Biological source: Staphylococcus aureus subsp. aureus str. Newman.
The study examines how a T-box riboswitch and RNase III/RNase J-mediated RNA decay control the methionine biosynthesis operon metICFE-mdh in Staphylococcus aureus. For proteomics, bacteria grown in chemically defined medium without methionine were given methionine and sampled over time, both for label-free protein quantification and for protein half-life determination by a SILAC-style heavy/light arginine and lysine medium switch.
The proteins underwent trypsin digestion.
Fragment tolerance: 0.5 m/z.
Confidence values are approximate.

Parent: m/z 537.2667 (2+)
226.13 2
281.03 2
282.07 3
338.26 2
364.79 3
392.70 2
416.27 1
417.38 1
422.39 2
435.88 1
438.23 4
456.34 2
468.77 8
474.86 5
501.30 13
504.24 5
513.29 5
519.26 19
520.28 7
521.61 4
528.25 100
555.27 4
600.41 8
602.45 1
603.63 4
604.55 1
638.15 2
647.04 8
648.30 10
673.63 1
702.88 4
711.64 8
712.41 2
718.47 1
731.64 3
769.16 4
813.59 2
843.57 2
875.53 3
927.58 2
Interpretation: ETDKVYYR
How sure: 99%
Modified residues: none
Calculated mass: 1072.5189 Da
Error: -0.1 ppm
Cleavages seen: 3 of 7
Organism: Staphylococcus aureus
Residues whose order the peaks leave open: E1-D3, Y6-R8
Explained peaks:
501.30	y3
600.41	y4
364.79	y5²⁺
711.64	y5-NH3
456.34	b4-H2O
555.27	b5-H2O
528.25	precursor-H2O²⁺